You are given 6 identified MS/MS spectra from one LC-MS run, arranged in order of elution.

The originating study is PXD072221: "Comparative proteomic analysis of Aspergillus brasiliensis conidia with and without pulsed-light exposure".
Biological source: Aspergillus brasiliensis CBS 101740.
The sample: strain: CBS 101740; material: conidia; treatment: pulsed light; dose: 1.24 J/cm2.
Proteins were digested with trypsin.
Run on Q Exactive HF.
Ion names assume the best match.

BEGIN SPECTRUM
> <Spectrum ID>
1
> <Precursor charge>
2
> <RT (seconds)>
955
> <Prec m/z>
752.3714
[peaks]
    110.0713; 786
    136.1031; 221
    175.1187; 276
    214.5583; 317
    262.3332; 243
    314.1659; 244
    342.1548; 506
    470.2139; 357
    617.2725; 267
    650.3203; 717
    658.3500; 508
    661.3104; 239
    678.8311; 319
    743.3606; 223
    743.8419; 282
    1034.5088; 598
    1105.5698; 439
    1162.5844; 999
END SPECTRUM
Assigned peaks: 1162.5844 -> y10; 110.0713 -> imm. H; 650.3203 -> y11²⁺; 1034.5088 -> y8; 658.3500 -> y5; 342.1548 -> b3; 1105.5698 -> y9; 470.2139 -> b5; 678.8311 -> y12²⁺; 175.1187 -> y1; 617.2725 -> b6; 314.1659 -> a3; 743.3606 -> prec-H2O²⁺
Sequence: FGHGAFQTPEEKR (0.99)

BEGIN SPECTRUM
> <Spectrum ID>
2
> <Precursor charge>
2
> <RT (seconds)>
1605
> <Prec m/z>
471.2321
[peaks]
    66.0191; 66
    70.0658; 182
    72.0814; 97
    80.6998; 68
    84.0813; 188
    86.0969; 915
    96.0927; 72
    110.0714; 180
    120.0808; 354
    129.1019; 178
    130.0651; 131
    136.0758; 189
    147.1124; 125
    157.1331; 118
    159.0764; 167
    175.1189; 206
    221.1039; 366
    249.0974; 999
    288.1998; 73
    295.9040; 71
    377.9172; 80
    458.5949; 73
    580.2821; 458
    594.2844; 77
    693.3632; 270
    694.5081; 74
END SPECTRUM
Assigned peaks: 249.0974 -> b2; 86.0969 -> imm. L/I; 580.2821 -> y5; 221.1039 -> a2; 120.0808 -> imm. F; 693.3632 -> y6; 175.1189 -> y1; 110.0714 -> imm. H
Sequence: (pyro)-QHIGNFSR (0.85)

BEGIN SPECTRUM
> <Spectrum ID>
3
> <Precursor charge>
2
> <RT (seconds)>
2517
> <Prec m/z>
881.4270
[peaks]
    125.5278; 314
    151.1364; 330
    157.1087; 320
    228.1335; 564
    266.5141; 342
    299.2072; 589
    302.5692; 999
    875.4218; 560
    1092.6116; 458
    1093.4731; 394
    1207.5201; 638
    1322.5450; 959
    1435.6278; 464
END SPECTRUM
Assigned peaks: 1322.5450 -> y12; 1207.5201 -> y11; 228.1335 -> b3; 875.4218 -> y8; 1435.6278 -> y13; 1093.4731 -> y10
Sequence: VAGVIDNSMTNDEAVAR (0.90)

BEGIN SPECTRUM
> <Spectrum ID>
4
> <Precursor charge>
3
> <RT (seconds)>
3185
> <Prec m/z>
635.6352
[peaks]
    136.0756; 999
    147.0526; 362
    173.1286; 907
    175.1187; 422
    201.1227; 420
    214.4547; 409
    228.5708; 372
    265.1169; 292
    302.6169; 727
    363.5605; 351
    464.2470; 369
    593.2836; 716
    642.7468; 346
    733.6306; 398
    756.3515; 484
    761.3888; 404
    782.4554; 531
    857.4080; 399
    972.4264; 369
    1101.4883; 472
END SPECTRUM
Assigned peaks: 136.0756 -> imm. Y; 173.1286 -> a2; 593.2836 -> y5; 756.3515 -> y6; 175.1187 -> y1; 201.1227 -> b2; 857.4080 -> y7; 464.2470 -> y4; 972.4264 -> y8; 265.1169 -> int(TY)
Sequence: SLQESFIAGDTYETSTR (0.90)

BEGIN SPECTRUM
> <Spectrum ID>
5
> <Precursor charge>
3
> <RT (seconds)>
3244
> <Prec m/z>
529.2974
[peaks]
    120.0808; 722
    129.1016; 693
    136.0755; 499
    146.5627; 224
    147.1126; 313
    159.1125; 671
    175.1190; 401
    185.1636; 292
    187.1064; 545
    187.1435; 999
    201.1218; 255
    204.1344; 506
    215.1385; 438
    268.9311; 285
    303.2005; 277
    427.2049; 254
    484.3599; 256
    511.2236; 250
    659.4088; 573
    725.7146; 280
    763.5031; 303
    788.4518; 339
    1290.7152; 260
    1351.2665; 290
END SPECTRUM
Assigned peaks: 187.1435 -> a2; 129.1016 -> y1-H2O; 659.4088 -> y7; 187.1064 -> y2-NH3; 204.1344 -> y2; 215.1385 -> b2; 788.4518 -> y8; 147.1126 -> y1; 303.2005 -> y3
Sequence: TIVENAGLEGSVIVGK (0.90)

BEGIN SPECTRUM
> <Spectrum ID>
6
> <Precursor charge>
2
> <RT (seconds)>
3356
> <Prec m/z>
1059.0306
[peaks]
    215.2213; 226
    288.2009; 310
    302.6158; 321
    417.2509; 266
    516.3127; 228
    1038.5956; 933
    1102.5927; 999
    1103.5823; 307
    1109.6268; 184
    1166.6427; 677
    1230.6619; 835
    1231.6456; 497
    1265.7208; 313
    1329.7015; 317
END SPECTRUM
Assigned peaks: 1102.5927 -> y10; 1038.5956 -> y10-CH4SO; 1230.6619 -> y12; 1329.7015 -> y13; 1265.7208 -> y13-CH4SO; 288.2009 -> y2; 417.2509 -> y3; 516.3127 -> y4; 1109.6268 -> y11-CH4SO
Sequence: AELGDSSQVGAPM(ox)SGVVVEIR (0.90)